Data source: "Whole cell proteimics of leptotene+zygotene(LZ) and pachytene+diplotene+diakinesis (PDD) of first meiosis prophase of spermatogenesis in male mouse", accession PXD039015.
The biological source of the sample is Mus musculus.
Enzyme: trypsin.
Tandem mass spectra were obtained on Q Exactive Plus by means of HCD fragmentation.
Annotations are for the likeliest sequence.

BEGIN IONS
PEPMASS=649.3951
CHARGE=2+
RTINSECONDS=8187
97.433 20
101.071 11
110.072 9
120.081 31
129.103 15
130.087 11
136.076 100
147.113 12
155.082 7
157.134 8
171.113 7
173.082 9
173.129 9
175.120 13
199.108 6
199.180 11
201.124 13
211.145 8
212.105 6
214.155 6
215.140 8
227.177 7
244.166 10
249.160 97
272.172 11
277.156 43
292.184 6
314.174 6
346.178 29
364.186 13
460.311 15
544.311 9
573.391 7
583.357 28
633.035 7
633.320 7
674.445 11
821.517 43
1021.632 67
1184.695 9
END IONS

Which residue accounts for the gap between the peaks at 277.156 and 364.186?
A residue mass of 87.032, that of serine (S), matches the observed gap of 87.030.

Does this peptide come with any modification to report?
No reportable modification.

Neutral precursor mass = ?
1296.776 Da. Working: subtract the proton mass 1.00728 from the m/z, then multiply by 2.

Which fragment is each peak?
  120.081 imm. F
  129.103 y1-18
  130.087 y1-17
  136.076 imm. Y
  147.113 y1
  173.129 int(SI-28)
  199.180 int(LL-28)
  201.124 int(SI)
  215.140 int(TL)
  227.177 int(LL)
  249.160 a2
  277.156 b2
  346.178 b3-18
  364.186 b3
  460.311 y4
  573.391 y5
  674.445 y6
  821.517 y7
  1021.632 y9
  1184.695 y10

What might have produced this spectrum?
IYSIFTLSLLK
ID confidence: high

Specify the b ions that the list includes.
b2 and b3.

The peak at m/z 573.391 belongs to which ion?
The peak at m/z 573.391 is assigned to y5, which represents the last 5 residues (LSLLK), charge 1+.

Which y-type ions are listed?
y1, y4, y5, y6, y7, y9 and y10.

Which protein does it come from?
Ras GTPase-activating protein 2 (Rasa2, P58069), residues 760 to 770.